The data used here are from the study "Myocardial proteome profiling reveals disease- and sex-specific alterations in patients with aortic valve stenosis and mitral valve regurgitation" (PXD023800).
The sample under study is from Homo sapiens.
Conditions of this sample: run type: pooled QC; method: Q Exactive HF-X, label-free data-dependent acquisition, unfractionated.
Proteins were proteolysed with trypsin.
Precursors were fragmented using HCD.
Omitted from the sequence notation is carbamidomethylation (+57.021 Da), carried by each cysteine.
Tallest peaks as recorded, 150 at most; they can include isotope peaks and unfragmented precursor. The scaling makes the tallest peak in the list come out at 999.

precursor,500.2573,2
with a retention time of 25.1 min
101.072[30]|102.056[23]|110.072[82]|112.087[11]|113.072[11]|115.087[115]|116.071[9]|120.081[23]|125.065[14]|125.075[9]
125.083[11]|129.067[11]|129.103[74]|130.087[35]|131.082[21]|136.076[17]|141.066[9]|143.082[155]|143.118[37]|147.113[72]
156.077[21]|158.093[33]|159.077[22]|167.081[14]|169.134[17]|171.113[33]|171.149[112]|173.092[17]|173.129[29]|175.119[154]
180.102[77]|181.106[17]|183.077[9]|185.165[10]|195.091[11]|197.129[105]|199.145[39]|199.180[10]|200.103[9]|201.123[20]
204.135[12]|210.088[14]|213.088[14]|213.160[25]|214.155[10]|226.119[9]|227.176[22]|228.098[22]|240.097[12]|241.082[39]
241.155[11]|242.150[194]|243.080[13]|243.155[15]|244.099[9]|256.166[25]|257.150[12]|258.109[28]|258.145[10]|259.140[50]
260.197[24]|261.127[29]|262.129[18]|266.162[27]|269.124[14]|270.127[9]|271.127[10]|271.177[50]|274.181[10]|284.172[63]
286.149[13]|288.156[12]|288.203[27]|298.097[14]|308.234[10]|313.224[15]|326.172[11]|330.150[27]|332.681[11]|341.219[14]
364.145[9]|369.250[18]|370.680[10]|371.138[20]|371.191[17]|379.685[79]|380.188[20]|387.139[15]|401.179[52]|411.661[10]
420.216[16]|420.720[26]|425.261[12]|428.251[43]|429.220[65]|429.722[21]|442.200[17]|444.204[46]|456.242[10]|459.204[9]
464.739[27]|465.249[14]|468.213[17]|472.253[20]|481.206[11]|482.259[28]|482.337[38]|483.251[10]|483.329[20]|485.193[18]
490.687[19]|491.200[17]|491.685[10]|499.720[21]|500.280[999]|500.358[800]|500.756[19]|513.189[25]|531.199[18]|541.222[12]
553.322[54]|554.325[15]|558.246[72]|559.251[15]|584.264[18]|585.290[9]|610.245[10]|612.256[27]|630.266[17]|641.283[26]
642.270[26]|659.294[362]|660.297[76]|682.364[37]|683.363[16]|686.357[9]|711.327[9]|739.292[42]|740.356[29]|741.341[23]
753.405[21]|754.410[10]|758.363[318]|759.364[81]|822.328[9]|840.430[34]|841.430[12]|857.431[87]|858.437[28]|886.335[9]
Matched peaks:
- y1 +K, 147.113
- y2 +H, 284.172
- y3 +C, 444.204
- y4 +N, 558.246
- y5 +T, 659.294
- y5++, 330.150
- y6 +V, 758.363
- y6++, 379.685
- y7 +V, 857.431
- y7++, 429.220
- y8++ +A, 464.739
- b2 +AA, 143.082
- b3 +V, 242.150
- b4 +V, 341.219
- y1-H2O, 129.103
- y1-NH3, 130.087
- y2-H2O, 266.162
- y4-NH3, 541.222
- y5-H2O, 641.283
- y5-NH3, 642.270
- y6-H2O, 740.356
- y6-NH3, 741.341
- y6-H2O++, 370.680
- y7-H2O++, 420.216
- a2, 115.087
- a3, 214.155
- a4, 313.224
- int AV-CO, 143.118
- int AV, 171.113
- int VV-CO, 171.149
- int VT-CO, 173.129
- int VV, 199.145
- int VT, 201.123
- int CH, 298.097
- int TNCH, 513.189
- H immonium, 110.072
- b3 13C, 243.155
- y6++ 13C, 380.188
- y7++ 13C, 429.722
- y4 13C, 559.251
- y5 13C, 660.297
- y6 13C, 759.364
- y7 13C, 858.437
Assignment: AAVVTNCHK (99%)
Molecular formula: C41H70N14O13S | Theoretical neutral mass: 998.4967 Da | Matched intensity: 40% | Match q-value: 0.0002 | Protein match: Titin (TTN, Q8WZ42) | Location: 24008-24016 | Taxon: Homo sapiens | Stretches of unproven order: none